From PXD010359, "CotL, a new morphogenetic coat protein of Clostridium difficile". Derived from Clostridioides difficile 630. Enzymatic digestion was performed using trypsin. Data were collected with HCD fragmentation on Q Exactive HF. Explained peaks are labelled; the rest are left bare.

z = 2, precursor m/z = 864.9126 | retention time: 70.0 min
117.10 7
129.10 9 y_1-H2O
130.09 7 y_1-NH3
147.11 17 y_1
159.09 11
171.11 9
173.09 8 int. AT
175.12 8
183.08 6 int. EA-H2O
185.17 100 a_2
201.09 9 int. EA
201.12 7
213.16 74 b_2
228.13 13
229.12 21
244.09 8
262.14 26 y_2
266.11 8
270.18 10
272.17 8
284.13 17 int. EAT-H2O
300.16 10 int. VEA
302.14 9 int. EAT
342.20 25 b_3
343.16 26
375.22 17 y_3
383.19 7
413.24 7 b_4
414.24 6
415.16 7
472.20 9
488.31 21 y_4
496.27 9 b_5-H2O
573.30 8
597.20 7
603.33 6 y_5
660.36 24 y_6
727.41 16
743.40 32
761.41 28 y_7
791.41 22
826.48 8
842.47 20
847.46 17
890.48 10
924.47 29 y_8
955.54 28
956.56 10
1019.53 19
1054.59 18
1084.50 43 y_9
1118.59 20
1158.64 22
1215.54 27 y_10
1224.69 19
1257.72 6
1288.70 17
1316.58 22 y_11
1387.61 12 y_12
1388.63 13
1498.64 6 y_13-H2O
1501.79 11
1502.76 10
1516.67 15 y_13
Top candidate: IVEATMC[Carbamidomethyl]YTGDILDK - 99%
Modifications: carbamidomethylation on C7
Elemental formula: C74H121N17O26S2
Calculated mass: 1727.8110 Da
Matched intensity: 54%
Backbone bonds with an ion: 13 of 14
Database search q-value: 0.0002
Protein's organism: Clostridioides difficile
Probably mixed in: VENVGLVEVPM[Oxidation]GTTLR [z=2] - y_1 175.12, b_2 229.12, b_3 343.16, y_7 791.41, y_8 890.48, y_10 1118.59